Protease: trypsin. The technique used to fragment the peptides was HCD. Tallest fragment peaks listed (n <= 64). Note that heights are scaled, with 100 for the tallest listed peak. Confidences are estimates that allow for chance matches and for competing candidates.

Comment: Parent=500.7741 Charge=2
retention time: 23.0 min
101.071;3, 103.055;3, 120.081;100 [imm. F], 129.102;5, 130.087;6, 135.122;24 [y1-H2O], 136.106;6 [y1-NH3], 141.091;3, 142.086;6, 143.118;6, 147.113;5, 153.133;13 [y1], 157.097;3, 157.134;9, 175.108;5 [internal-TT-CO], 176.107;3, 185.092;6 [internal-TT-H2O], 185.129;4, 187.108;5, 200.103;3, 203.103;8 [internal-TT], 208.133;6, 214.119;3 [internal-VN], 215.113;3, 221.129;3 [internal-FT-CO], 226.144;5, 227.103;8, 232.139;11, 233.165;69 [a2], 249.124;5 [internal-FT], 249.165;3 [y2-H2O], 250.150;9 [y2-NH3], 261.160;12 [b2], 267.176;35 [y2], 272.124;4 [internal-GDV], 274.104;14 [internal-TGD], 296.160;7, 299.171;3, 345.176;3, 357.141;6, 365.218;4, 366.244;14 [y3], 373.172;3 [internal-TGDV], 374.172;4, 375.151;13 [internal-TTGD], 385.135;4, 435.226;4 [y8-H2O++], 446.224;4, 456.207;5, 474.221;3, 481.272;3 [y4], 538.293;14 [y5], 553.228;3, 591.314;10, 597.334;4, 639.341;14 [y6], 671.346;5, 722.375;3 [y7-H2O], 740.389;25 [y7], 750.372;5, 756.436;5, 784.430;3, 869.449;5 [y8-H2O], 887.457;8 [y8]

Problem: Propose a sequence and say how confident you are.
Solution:
  IFTTGDVNK[Label:13C(6)]	almost certain

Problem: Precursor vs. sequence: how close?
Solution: Calculation gives m/z 500.7739, hence an error of +0.4 ppm.

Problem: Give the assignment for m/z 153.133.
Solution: The peak at m/z 153.133 belongs to y1, i.e. the last residue (K), charge 1+.

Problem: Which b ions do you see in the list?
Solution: b2.

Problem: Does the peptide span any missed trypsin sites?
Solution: Missed sites: 0.